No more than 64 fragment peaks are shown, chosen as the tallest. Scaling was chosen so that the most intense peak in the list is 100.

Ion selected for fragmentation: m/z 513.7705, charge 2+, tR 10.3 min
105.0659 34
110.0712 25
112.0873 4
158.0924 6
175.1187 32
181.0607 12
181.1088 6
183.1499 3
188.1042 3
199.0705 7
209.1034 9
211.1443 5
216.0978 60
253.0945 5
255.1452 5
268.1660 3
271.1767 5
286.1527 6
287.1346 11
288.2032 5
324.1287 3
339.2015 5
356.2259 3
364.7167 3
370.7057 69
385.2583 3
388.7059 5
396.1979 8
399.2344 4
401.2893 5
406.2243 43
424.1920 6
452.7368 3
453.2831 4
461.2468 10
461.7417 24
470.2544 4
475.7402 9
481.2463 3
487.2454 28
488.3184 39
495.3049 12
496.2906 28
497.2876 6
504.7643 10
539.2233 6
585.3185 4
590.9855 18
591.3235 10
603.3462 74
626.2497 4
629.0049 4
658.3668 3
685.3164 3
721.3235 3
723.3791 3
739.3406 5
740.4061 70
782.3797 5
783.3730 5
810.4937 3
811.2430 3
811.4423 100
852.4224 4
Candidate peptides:
1. SQAHDSILR | very high, 99%
PTMs: none
Molecular formula: C42H71N15O15
Bonds covered: 8 of 8
From protein: Uncharacterized protein (Amuc_0126, B2ULS6)
Residues: 608-616
Neutral mass: 1025.526 Da
Ions assigned: 110.0712 (immonium H), 112.0873 (immonium R-17), 158.0924 (y1-17), 175.1187 (y1), 181.1088 (internal AH-28), 188.1042 (a2), 199.0705 (b2-17), 209.1034 (internal AH), 216.0978 (b2), 253.0945 (internal HD), 271.1767 (y2-17), 287.1346 (b3), 288.2032 (y2), 324.1287 (internal AHD), 370.7057 (y6^2), 396.1979 (a4), 401.2893 (y3), 406.2243 (y7^2), 424.1920 (b4), 461.2468 (y8-18^2), 461.7417 (y8-17^2), 470.2544 (y8^2), 488.3184 (y4), 504.7643 (prec-18^2), 539.2233 (b5), 603.3462 (y5), 626.2497 (b6), 721.3235 (b7-18), 723.3791 (y6-17), 739.3406 (b7), 740.4061 (y6), 811.4423 (y7), 852.4224 (b8)

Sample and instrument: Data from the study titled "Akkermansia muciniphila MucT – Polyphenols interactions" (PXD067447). The sample originates from Akkermansia muciniphila ATCC BAA-835. Sample conditions: strain: MucT (ATCC BAA-835); material: cells; medium: basal medium; treatment: vehicle control; time: 12 h. Digestion: trypsin. Precursors were fragmented using HCD; instrument: Orbitrap Exploris 480.